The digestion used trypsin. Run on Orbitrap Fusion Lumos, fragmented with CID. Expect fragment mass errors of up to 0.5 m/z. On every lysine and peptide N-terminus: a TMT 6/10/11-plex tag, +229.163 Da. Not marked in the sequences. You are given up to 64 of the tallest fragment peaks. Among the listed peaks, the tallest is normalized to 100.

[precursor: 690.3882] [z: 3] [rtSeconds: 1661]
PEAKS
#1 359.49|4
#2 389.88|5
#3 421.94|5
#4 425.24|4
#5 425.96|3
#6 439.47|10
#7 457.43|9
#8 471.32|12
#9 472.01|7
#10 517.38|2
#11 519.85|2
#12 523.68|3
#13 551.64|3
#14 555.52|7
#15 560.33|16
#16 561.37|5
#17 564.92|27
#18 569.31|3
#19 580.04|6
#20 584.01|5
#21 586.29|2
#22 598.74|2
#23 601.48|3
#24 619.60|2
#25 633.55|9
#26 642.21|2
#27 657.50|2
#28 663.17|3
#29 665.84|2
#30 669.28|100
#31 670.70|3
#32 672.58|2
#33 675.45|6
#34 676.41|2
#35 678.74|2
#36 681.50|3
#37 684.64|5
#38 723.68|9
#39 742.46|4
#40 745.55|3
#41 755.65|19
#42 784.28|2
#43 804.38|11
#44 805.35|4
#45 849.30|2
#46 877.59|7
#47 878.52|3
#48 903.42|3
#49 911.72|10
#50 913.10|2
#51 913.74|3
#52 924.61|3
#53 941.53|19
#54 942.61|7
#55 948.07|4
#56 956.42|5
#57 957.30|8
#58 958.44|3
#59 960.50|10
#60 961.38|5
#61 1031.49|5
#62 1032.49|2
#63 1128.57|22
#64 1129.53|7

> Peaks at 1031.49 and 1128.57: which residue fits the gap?
A residue mass of 97.05, that of proline (P), matches the observed gap of 97.08.

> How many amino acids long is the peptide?
Residue count: 17.

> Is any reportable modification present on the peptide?
Yes, it has oxidation on M3.

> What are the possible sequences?
RVM(+15.99)IPVPAGVEDGQTVR (99%)

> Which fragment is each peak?
a2: 457.43
b6++: 471.32
y5: 560.33
y5 iso1: 561.37
y11++: 564.92
b10++: 633.55
y6: 675.45
y6 iso1: 676.41
b4: 745.55
b12++: 755.65
y7: 804.38
y7 iso1: 805.35
y8: 903.42
b6: 941.53
b6 iso1: 942.61
b16++: 948.07
y9: 960.50
y9 iso1: 961.38
y10: 1031.49
y10 iso1: 1032.49
y11: 1128.57
y11 iso1: 1129.53

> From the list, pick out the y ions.
y5, y6, y7, y8, y9, y10 and y11.

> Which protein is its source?
DnaJ homolog subfamily A member 3, mitochondrial (DNAJA3, Q96EY1), residues 303 to 319.

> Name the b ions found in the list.
b4, b6, b10, b12 and b16.